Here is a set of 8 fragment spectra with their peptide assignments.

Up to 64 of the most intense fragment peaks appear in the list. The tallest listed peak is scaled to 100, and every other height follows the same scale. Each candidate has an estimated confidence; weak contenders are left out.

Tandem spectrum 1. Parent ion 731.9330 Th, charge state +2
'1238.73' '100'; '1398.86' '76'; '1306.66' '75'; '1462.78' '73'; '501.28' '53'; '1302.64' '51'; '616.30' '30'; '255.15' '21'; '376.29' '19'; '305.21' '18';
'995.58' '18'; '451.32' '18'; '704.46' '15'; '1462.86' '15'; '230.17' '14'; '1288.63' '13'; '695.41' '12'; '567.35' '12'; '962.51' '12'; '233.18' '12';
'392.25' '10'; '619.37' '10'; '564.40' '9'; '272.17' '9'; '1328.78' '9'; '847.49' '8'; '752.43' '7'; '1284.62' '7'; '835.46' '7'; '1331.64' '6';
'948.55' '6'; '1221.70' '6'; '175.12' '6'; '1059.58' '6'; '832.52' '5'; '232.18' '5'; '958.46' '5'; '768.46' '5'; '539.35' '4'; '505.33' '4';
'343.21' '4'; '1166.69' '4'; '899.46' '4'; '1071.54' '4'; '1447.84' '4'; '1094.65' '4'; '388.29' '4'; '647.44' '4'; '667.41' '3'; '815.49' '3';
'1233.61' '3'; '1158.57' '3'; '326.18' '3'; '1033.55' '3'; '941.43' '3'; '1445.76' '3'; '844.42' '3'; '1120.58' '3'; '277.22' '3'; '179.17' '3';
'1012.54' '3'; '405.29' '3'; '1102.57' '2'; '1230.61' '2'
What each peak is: 451.32 [y1], 564.40 [y2], 768.46 [y4], 1059.58 [y6], 567.35 [b2], 695.41 [b3], 752.43 [b4], 899.46 [b5], 1012.54 [b6], 647.44 [y3-CH4SO], 704.46 [y4-CH4SO], 832.52 [y5-CH4SO], 995.58 [y6-CH4SO], 835.46 [b5-CH4SO], 948.55 [b6-CH4SO], 376.29 [a1], 539.35 [a2], 667.41 [a3], 1462.86 [parent], 305.21 [intact tag]
Peptide: [TMTpro]-VYQGM[Oxidation]LK[TMTpro]
Match confidence: fairly confident, 90%

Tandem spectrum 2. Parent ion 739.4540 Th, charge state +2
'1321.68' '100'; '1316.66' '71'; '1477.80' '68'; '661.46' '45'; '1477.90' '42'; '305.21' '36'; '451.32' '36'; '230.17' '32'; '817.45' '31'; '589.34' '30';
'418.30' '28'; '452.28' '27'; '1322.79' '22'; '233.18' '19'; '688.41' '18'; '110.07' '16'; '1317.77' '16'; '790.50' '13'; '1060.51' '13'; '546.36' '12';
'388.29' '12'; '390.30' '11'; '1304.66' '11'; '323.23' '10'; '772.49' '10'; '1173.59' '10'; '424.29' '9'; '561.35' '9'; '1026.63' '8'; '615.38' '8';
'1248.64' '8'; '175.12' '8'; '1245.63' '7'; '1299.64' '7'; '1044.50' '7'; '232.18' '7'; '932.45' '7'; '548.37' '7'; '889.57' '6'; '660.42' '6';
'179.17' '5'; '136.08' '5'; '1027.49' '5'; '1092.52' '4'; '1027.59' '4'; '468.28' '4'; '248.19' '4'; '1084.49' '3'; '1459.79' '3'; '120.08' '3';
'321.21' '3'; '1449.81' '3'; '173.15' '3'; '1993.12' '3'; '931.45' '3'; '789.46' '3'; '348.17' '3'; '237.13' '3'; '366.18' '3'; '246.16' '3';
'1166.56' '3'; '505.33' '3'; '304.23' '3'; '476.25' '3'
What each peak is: 451.32 [y1], 661.46 [y3], 790.50 [y4], 889.57 [y5], 1026.63 [y6], 452.28 [b1], 589.34 [b2], 688.41 [b3], 817.45 [b4], 1027.59 [b6], 772.49 [y4-H2O], 424.29 [a1], 561.35 [a2], 660.42 [a3], 789.46 [a4], 1477.90 [parent], 348.17 [int HVE-H2O], 366.18 [int HVE], 110.07 [Imm-H], 120.08 [Imm-F], 305.21 [intact tag]
Peptide: [TMTpro]-FHVEPIK[TMTpro]
Match confidence: confident, 99%

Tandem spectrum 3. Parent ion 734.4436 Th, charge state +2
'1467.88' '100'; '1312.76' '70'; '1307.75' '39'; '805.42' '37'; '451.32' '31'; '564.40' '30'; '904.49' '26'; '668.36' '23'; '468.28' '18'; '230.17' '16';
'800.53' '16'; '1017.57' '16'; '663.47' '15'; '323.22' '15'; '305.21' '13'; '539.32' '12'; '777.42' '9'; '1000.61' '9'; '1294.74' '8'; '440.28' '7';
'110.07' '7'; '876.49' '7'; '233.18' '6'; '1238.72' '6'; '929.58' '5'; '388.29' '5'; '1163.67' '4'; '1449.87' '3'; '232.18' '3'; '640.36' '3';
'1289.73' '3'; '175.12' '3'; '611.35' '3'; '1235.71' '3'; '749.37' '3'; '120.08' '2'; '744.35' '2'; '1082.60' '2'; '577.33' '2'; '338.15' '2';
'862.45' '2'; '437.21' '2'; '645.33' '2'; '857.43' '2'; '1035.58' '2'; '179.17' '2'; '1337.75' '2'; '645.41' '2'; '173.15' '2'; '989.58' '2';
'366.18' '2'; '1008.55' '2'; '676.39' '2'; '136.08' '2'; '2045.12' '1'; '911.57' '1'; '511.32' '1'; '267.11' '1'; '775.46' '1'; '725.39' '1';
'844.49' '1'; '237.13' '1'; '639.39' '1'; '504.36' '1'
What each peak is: 451.32 [y1], 564.40 [y2], 663.47 [y3], 800.53 [y4], 929.58 [y5], 1000.61 [y6], 468.28 [b1], 539.32 [b2], 668.36 [b3], 805.42 [b4], 904.49 [b5], 1017.57 [b6], 911.57 [y5-H2O], 440.28 [a1], 511.32 [a2], 640.36 [a3], 777.42 [a4], 876.49 [a5], 989.58 [a6], 1467.88 [parent], 237.13 [int HV], 267.11 [int EH], 338.15 [int AEH], 366.18 [int EHV], 437.21 [int AEHV], 110.07 [Imm-H], 136.08 [Imm-Y], 305.21 [intact tag]
Peptide: [TMTpro]-YAEHVLK[TMTpro]
Match confidence: confident, 99%

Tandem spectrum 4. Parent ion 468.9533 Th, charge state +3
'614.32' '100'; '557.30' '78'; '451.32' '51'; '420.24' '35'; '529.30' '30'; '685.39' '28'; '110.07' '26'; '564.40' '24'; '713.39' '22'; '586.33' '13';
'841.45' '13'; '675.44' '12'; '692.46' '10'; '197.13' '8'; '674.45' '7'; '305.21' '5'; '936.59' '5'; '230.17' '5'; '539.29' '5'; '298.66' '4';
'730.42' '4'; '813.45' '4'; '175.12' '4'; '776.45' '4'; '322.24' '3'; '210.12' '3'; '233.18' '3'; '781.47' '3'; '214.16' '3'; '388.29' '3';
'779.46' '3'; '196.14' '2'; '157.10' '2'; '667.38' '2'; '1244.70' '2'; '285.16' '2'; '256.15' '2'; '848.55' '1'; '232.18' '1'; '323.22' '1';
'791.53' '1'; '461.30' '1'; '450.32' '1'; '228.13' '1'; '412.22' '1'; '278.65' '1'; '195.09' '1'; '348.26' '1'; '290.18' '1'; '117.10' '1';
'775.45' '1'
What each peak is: 451.32 [y1], 564.40 [y2], 692.46 [y3], 791.53 [y4], 848.55 [y5], 420.24 [b1], 557.30 [b2], 614.32 [b3], 713.39 [b4], 841.45 [b5], 674.45 [y3-H2O], 675.44 [y3-NH3], 539.29 [b2-H2O], 298.66 [b3-H2O++], 412.22 [b5-H2O++], 529.30 [a2], 586.33 [a3], 685.39 [a4], 813.45 [a5], 157.10 [int GV], 195.09 [int HG], 228.13 [int VQ], 285.16 [int GVQ], 110.07 [Imm-H], 305.21 [intact tag]
Peptide: [TMTpro]-DHGVQIK[TMTpro]
Match confidence: confident, 99%

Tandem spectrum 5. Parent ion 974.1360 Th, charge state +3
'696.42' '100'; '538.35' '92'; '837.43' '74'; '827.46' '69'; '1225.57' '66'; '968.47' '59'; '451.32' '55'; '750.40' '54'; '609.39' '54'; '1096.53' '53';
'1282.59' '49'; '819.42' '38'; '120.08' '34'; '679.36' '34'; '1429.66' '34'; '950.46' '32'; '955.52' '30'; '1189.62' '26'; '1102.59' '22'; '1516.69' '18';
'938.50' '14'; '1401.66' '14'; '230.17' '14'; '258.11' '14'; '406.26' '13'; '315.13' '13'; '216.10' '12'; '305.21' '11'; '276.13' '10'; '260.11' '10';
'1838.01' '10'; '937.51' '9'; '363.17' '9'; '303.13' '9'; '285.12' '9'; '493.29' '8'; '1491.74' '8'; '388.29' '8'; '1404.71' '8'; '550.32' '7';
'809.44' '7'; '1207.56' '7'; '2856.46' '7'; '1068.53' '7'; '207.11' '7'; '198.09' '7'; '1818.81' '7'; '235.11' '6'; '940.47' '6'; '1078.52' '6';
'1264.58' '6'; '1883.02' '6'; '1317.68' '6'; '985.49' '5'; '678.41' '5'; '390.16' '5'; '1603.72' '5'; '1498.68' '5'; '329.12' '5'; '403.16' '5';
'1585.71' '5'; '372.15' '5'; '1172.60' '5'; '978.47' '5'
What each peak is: 451.32 [y1], 538.35 [y2], 609.39 [y3], 696.42 [y4], 827.46 [y5], 955.52 [y6], 1102.59 [y7], 1189.62 [y8], 1317.68 [y9], 1404.71 [y10], 1491.74 [y11], 406.26 [b1], 493.29 [b2], 550.32 [b3], 679.36 [b4], 750.40 [b5], 837.43 [b6], 968.47 [b7], 1096.53 [b8], 1225.57 [b9], 1282.59 [b10], 1429.66 [b11], 1516.69 [b12], 1603.72 [b13], 1818.81 [b15], 678.41 [y4-H2O], 809.44 [y5-H2O], 937.51 [y6-H2O], 938.50 [y6-NH3], 1172.60 [y8-NH3], 819.42 [b6-H2O], 950.46 [b7-H2O], 1078.52 [b8-H2O], 1207.56 [b9-H2O], 1264.58 [b10-H2O], 1498.68 [b12-H2O], 1585.71 [b13-H2O], 940.47 [a7], 1068.53 [a8], 1401.66 [a11], 198.09 [int SQ-H2O], 207.11 [int FS-CO], 216.10 [int SQ], 235.11 [int FS], 258.11 [int QE], 260.11 [int MQ], 276.13 [int FQ], 285.12 [int SSQ-H2O], 303.13 [int SSQ], 315.13 [int QEG], 363.17 [int QSF], 390.16 [int SSQS], 120.08 [Imm-F], 305.21 [intact tag]
Peptide: [TMTpro]-TSGEASMQEGFSSQSFQMSASK[TMTpro]
Match confidence: confident, 99%

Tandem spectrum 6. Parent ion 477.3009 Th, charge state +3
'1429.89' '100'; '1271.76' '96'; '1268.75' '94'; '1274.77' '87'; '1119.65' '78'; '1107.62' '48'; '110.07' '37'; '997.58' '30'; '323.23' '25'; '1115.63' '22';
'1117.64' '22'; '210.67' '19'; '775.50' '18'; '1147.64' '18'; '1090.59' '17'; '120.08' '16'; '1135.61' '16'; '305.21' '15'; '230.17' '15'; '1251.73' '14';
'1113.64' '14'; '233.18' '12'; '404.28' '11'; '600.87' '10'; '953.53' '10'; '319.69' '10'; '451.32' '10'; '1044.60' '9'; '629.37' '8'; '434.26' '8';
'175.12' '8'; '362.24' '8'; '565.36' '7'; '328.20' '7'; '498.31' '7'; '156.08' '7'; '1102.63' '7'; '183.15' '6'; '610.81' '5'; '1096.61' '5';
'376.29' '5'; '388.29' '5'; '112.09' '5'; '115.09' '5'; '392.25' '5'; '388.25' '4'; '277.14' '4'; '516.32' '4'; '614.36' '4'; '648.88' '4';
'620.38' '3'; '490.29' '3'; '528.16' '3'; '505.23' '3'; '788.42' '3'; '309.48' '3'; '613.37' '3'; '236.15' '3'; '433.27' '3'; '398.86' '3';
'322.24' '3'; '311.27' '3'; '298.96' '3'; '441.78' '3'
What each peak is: 451.32 [y1], 565.36 [y2], 775.50 [y4], 388.25 [y4++], 362.24 [b1], 328.20 [b3++], 433.27 [b5++], 490.29 [b6++], 319.69 [b3-NH3++], 1429.89 [parent], 110.07 [Imm-H], 112.09 [Imm-R-NH3], 305.21 [intact tag]
Peptide: [TMTpro]-GHRPLNK[TMTpro]
Match confidence: fairly confident, 90%

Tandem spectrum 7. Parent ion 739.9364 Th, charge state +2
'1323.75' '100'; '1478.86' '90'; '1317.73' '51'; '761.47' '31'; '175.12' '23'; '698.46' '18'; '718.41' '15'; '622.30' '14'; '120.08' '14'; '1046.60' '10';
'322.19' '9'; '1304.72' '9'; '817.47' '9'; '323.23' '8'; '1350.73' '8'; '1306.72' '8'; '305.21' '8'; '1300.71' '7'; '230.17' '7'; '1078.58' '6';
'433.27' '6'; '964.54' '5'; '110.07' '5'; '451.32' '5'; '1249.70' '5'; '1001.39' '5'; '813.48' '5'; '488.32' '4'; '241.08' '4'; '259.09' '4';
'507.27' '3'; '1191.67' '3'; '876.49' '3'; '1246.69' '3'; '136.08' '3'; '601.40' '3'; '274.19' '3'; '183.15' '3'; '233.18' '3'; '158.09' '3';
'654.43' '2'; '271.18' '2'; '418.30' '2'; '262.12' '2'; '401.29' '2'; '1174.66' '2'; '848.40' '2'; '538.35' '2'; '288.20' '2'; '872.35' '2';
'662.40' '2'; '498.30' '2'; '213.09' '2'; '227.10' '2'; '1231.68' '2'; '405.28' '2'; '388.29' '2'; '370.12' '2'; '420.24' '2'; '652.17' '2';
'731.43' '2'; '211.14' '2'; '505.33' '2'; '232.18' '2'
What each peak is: 175.12 [y1], 288.20 [y2], 401.29 [y3], 662.40 [y5], 761.47 [y6], 876.49 [y7], 1046.60 [y9], 433.27 [b1], 718.41 [b4], 817.47 [b5], 964.54 [b6], 1078.58 [b7], 1191.67 [b8], 158.09 [y1-NH3], 271.18 [y2-NH3], 498.30 [y4-NH3], 405.28 [a1], 731.43 [parent-NH3++], 1478.86 [parent], 120.08 [Imm-F], 305.21 [intact tag]
Peptide: [TMTpro]-QGLDVFNLLR
Match confidence: confident, 99%

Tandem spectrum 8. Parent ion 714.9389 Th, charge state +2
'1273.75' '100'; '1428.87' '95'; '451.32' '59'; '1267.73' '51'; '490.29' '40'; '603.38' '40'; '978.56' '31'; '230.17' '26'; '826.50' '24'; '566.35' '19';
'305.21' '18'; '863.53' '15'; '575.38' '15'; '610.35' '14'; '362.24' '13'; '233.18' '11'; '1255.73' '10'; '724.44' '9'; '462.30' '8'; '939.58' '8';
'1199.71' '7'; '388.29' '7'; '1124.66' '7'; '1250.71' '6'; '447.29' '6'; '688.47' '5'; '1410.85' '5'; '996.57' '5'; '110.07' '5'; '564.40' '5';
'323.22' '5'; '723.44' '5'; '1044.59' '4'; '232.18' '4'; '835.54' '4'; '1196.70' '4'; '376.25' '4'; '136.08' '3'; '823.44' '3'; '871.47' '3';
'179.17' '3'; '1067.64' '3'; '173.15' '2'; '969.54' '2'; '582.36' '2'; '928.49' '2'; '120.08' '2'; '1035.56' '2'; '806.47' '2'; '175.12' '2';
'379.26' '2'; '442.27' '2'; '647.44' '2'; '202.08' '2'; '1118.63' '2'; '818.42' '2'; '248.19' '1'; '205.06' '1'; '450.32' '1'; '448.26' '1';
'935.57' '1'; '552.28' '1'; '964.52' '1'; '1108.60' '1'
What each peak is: 451.32 [y1], 566.35 [y2], 826.50 [y4], 939.58 [y5], 1067.64 [y6], 362.24 [b1], 490.29 [b2], 603.38 [b3], 863.53 [b5], 978.56 [b6], 462.30 [a2], 575.38 [a3], 835.54 [a5], 1428.87 [parent], 120.08 [Imm-F], 305.21 [intact tag]
Peptide: [TMTpro]-GQILFDK[TMTpro]
Match confidence: confident, 98%

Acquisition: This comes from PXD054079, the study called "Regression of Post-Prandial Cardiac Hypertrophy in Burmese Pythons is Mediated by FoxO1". Sample species: Python bivittatus. Ventricle lysed in SDS buffer, reduced/alkylated, SP3 digestion with Lys-C/trypsin, TMTpro 16-plex labelling, high-pH reversed-phase fractionation into 12 fractions, nano C18 LC on Q Exactive HF-X, HCD MS2 data-dependent top-15. The peptides come from proteins digested with trypsin. Which instrument? Q Exactive HF-X. These are deconvoluted peaks, so an ion of higher charge, the precursor included, can appear at its 1+ m/z.